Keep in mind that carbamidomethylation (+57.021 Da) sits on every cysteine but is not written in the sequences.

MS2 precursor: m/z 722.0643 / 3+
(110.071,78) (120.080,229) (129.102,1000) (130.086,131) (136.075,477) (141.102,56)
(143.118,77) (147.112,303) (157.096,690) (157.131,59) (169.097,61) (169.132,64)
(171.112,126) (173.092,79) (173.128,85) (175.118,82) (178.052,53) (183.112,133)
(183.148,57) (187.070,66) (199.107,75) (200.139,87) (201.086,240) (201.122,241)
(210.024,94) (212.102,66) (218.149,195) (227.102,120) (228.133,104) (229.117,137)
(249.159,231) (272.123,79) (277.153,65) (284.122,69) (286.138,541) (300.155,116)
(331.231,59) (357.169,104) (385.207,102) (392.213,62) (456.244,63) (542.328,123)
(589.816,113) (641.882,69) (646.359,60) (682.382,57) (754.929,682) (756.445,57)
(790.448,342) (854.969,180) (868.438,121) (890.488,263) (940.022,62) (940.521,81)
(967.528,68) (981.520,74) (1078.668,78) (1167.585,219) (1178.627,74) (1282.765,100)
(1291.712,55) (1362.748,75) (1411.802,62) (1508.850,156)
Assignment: GVEVAEAPEGFAVRPLPNIAK (99%)
Monoisotopic mass: 2163.1688 Da
Matched intensity: 74%
Bond coverage: 13 of 20
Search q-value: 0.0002
Measured neutral mass: 2163.171 Da
Ion assignments: 120.08 imm F; 129.10 a2; 130.09 y1-NH3; 141.10 int. AP-CO; 143.12 int. VA-CO; 147.11 y1; 157.10 b2; 169.10 int. AP; 171.11 int. VA; 173.09 int. AE-CO; 187.07 int. EG; 199.11 int. PE-CO; 200.14 y2-H2O; 201.09 int. AE; 201.12 y2-NH3; 212.10 int. PN; 218.15 y2; 227.10 int. PE; 228.13 int. NI; 229.12 int. VE; 272.12 int. AEA; 284.12 int. PEG; 286.14 b3; 300.16 int. EVA; 331.23 y3; 385.21 b4; 456.24 b5; 542.33 y5; 641.88 y12(2+); 754.93 y14(2+); 790.45 y15(2+); 854.97 y16(2+); 890.49 y17(2+); 940.02 y18(2+); 940.52 y18(2+) 13C; 1078.67 y10; 1282.77 y12; 1411.80 y13; 1508.85 y14

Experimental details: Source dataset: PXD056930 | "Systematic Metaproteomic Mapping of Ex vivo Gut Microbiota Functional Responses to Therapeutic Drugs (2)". Recorded for this sample: organism: human gut metagenome; material: feces (ex vivo cultured gut microbiota). Enzymatic digestion was performed using trypsin. Tandem mass spectra were obtained on Orbitrap Exploris 480 by means of HCD fragmentation.